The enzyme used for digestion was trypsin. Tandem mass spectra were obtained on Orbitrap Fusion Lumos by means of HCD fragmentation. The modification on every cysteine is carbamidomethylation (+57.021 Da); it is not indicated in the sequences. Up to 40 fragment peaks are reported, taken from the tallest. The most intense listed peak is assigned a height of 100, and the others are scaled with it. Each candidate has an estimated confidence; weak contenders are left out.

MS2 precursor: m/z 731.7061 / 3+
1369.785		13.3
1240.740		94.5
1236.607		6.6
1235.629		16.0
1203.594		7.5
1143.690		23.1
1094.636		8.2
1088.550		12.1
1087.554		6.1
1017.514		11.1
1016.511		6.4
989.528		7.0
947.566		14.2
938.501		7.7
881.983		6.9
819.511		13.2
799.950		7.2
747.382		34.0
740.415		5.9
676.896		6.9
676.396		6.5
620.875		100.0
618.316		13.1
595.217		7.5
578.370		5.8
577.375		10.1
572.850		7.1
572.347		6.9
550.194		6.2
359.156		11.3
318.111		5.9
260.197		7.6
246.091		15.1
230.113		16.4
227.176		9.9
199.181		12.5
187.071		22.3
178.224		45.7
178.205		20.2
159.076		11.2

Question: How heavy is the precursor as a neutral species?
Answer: That works out to 2192.096 Da: (m/z − 1.00728) × 3.

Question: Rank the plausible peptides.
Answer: GEMNYTQEPPVQK[GG]GFLLK [99%]

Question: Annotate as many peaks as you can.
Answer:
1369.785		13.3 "y11"
1240.740		94.5 "y10"
1236.607		6.6 "?"
1235.629		16.0 "?"
1203.594		7.5 "?"
1143.690		23.1 "y9"
1094.636		8.2 "?"
1088.550		12.1 "?"
1087.554		6.1 "?"
1017.514		11.1 "?"
1016.511		6.4 "?"
989.528		7.0 "?"
947.566		14.2 "y7"
938.501		7.7 "y15++"
881.983		6.9 "?"
819.511		13.2 "y6"
799.950		7.2 "y13++"
747.382		34.0 "?"
740.415		5.9 "y12-H2O++"
676.896		6.9 "y11-H2O++ 13C"
676.396		6.5 "y11-H2O++"
620.875		100.0 "y10++"
618.316		13.1 "?"
595.217		7.5 "b5"
578.370		5.8 "?"
577.375		10.1 "y5"
572.850		7.1 "y9++ 13C"
572.347		6.9 "y9++"
550.194		6.2 "?"
359.156		11.3 "int. TQE"
318.111		5.9 "b3"
260.197		7.6 "y2"
246.091		15.1 "int. MN"
230.113		16.4 "int. TQ"
227.176		9.9 "int. LL"
199.181		12.5 "int. LL-CO"
187.071		22.3 "b2"
178.224		45.7 "?"
178.205		20.2 "?"
159.076		11.2 "a2"

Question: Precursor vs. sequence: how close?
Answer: We calculate m/z 731.7051, so the error is +1.3 ppm.

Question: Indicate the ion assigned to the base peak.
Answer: For m/z 620.875, the assignment is y10++: the last 10 residues (PPVQKGFLLK), charge 2+.